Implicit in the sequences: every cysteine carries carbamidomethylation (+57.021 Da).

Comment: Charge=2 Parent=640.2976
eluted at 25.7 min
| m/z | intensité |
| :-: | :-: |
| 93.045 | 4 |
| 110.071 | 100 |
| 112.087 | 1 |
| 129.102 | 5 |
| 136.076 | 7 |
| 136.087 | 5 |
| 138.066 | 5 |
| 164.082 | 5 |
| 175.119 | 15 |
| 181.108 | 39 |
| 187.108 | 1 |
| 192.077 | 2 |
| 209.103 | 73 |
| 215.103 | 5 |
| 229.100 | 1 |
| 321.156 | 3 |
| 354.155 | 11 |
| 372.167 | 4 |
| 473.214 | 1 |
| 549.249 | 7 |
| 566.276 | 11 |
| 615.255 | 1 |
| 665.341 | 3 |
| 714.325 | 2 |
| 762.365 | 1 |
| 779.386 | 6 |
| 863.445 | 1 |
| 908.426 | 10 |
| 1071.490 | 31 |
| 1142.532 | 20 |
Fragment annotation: H immonium (110.071), b2 (209.103), a2 (181.108), y8 (1071.490), y9 (1142.532), y1 (175.119), y4 (566.276), b3-H2O (354.155), y7 (908.426), y4-NH3 (549.249), Y immonium (136.076), y6 (779.386), b3 (372.167), y2-NH3 (321.156), y5 (665.341), b6 (714.325), R-NH3 immonium (112.087), int PM (229.100), y6-NH3 (762.365), b5 (615.255)
Best match: HAYENVPMYR
Confidence in the match: 0.99
PTMs: none | Molecular formula: C57H82N16O16S | Calculated monoisotopic mass: 1278.5815 Da | Share of listed intensity explained: 91% | Cleavages seen: 7 of 9 | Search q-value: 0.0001 | Source protein: Phenylacetate-coenzyme A ligase (paaK, P76085) | Measured neutral mass: 1278.581 Da | Residues whose order the peaks leave open: P7-Y9

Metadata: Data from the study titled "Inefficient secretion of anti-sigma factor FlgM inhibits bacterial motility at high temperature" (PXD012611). The sample comes from Escherichia coli. Recorded for this sample: run type: fraction series; material: cells; pool: peptides of all growth temperatures (37°C and 42°C); extract: high pH reversed-phase peptide fraction. The digest was prepared with trypsin. Instrument | Q Exactive.